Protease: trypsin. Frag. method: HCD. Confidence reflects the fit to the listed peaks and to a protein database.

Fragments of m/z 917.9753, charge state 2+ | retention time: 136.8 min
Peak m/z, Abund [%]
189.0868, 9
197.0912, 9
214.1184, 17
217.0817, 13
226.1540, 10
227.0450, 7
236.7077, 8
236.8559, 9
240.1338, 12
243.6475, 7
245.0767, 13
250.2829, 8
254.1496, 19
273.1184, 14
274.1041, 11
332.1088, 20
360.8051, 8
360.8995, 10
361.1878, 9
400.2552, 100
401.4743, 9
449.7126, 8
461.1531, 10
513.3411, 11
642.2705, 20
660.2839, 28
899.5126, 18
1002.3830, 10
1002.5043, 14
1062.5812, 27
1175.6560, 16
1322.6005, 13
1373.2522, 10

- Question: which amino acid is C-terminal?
  The residue is lysine (K).

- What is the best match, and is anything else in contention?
  1. SEDEKAIYLSADIPGVK (prob. 99%)

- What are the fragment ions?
  y4 (400.2552), b6 (660.2839), y10 (1062.5812), b3 (332.1088), b6-H2O (642.2705), internal-PGV (254.1496), y9 (899.5126), y11 (1175.6560), b12 (1322.6005), internal-ED (245.0767), b2 (217.0817), y5 (513.3411), internal-SAD (274.1041), b4 (461.1531), a2 (189.0868)

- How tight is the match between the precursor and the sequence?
  Compared with the calculated m/z (917.9753), the error amounts to 0.0 ppm.

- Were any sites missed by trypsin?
  Yes, 1: after K5.